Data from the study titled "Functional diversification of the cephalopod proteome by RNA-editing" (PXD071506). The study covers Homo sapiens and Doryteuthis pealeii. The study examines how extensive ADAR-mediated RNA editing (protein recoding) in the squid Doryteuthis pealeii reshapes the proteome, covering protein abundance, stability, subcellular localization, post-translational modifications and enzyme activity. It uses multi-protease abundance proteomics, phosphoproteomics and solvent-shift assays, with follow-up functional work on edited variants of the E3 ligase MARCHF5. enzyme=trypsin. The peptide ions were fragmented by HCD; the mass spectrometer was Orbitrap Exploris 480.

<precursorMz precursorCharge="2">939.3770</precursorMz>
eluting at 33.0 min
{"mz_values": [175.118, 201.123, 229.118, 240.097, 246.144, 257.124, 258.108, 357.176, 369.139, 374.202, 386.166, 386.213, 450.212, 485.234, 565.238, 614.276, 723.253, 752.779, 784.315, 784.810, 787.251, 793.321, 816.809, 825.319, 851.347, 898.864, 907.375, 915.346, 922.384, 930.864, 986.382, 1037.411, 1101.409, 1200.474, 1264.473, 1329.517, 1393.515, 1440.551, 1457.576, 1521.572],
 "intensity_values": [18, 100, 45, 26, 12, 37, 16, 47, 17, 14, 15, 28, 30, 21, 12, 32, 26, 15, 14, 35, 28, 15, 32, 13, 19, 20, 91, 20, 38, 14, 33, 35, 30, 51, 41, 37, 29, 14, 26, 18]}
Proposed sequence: DIQQEYDAKC(cys)DQM(ox)R
Assignment confidence: probable, 90%
PTMs: cysteinylation on C10 and oxidation on M13 | Theoretical neutral mass: 1876.7390 Da | Precursor error: +0.2 ppm | Share of listed intensity explained: 89% | Backbone bonds with an ion: 11 of 13 | Precursor neutral mass: 1876.739 Da | Order not shown by the fragments: D1-I2, Q12-M13
Identified fragments: 175.118 -> y1; 201.123 -> a2; 229.118 -> b2; 240.097 -> internal QE-H2O; 257.124 -> internal QQ; 258.108 -> internal QE; 357.176 -> b3; 386.166 -> internal QQE; 386.213 -> y3-CH4SO; 450.212 -> y3; 485.234 -> b4; 565.238 -> y4; 614.276 -> b5; 723.253 -> y5-CH4SO; 752.779 -> y11-NH3 2+; 787.251 -> y5; 793.321 -> y12-CH4SO 2+; 816.809 -> y12-NH3 2+; 825.319 -> y12 2+; 851.347 -> y6-CH4SO; 907.375 -> precursor-CH4SO 2+; 915.346 -> y6; 922.384 -> y7-CH4SO; 930.864 -> precursor-NH3 2+; 986.382 -> y7; 1037.411 -> y8-CH4SO; 1101.409 -> y8; 1200.474 -> y9-CH4SO; 1264.473 -> y9; 1329.517 -> y10-CH4SO; 1393.515 -> y10; 1457.576 -> y11-CH4SO; 1521.572 -> y11